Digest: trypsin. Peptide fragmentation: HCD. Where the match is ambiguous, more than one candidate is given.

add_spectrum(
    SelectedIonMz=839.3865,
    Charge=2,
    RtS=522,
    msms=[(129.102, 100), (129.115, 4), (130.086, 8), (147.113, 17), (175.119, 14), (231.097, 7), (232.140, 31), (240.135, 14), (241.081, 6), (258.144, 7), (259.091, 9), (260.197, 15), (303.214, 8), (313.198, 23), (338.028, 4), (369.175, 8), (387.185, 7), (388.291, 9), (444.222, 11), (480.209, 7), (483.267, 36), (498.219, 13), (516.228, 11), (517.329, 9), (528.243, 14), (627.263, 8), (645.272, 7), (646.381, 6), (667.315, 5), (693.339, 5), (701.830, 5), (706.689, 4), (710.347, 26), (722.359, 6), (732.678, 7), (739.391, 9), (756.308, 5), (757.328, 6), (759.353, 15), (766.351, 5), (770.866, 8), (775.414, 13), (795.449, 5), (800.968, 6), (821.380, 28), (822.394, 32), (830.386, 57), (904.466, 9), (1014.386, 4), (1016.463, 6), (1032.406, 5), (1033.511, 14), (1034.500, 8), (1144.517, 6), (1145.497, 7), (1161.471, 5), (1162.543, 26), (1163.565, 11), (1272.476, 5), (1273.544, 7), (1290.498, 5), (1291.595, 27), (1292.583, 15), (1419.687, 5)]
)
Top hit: EEKEEEEEEEKLK
Estimated confidence: confident
Mass error: -2.6 ppm; Explained intensity: 61%
Peak assignments: 129.10 (y1-H2O), 130.09 (y1-NH3), 147.11 (y1), 231.10 (a2), 240.14 (int EK-H2O), 241.08 (b2-H2O), 258.14 (int EK), 259.09 (b2), 260.20 (y2), 369.18 (b3-H2O), 387.19 (b3), 388.29 (y3), 444.22 (y7-NH3²⁺), 498.22 (b4-H2O), 516.23 (b4), 517.33 (y4), 627.26 (b5-H2O), 645.27 (b5), 646.38 (y5), 701.83 (y11-NH3²⁺), 710.35 (y11²⁺), 756.31 (b6-H2O), 757.33 (b12-H2O²⁺), 766.35 (y12-NH3²⁺), 775.41 (y6), 830.39 (precursor-H2O²⁺), 904.47 (y7), 1014.39 (b8-H2O), 1016.46 (y8-NH3), 1032.41 (b8), 1033.51 (y8), 1144.52 (y9-H2O), 1162.54 (y9), 1272.48 (b10-H2O), 1290.50 (b10), 1291.60 (y10), 1419.69 (y11)